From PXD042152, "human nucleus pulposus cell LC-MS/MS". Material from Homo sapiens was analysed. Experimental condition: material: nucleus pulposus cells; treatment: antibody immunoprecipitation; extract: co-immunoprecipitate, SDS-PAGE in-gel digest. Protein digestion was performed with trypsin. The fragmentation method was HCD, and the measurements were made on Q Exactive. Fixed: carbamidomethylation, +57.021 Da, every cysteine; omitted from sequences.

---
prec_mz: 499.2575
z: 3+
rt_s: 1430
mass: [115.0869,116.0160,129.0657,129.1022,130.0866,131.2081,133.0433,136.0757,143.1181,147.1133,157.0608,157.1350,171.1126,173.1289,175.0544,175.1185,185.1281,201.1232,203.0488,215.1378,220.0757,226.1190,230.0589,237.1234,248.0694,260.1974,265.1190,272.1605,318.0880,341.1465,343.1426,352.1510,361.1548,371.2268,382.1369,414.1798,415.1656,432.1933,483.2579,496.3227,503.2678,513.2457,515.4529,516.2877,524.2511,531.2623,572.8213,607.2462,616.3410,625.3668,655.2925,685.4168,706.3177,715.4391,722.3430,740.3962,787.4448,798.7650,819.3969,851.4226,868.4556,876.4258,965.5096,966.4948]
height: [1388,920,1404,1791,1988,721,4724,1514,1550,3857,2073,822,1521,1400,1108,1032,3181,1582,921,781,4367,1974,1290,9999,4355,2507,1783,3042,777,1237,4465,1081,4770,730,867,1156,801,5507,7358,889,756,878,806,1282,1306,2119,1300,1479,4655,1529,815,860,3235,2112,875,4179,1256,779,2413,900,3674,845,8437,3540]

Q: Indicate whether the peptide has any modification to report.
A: No modification to report.

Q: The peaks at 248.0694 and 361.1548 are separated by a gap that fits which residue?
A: Measured gap 113.0854 versus residue mass 113.0841: a match to leucine or isoleucine (L/I).

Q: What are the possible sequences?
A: CSLAVPQDEHVIK
Confidence in the match: 99%
Other contenders: none

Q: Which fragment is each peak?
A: {"y1": 147.1133, "y2": 260.1974, "y4": 496.3227, "y5": 625.3668, "y6": 740.3962, "y7": 868.4556, "y8": 965.5096, "y8^2": 483.2579, "b2": 248.0694, "b3": 361.1548, "b4": 432.1933, "b5": 531.2623, "y1-18": 129.1022, "y1-17": 130.0866, "y7-17": 851.4226, "y11-17^2": 616.3410, "b2-18": 230.0589, "b3-18": 343.1426, "b4-18": 414.1798, "b5-18": 513.2457, "a1": 133.0433, "a2": 220.0757, "a5": 503.2678, "internal AV-28": 143.1181, "internal LA-28": 157.1350, "internal AV": 171.1126, "internal SL-28": 173.1289, "internal LA": 185.1281, "internal SL": 201.1232, "internal PQ": 226.1190, "internal SLA": 272.1605, "internal PQD": 341.1465, "internal DEH": 382.1369, "internal PQDEH": 607.2462, "internal PQDEHV": 706.3177}

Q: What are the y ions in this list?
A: y1, y2, y4, y5, y6, y7 and y8.

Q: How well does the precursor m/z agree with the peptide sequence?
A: Referenced to the computed m/z of 499.2573, the error is +0.4 ppm.

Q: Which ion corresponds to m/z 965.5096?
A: At m/z 965.5096: y8, corresponding to the last 8 residues (PQDEHVIK), charge 1+.

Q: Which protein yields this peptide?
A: Zinc finger CCCH domain-containing protein 7A (ZC3H7A, Q8IWR0), residues 149 to 161.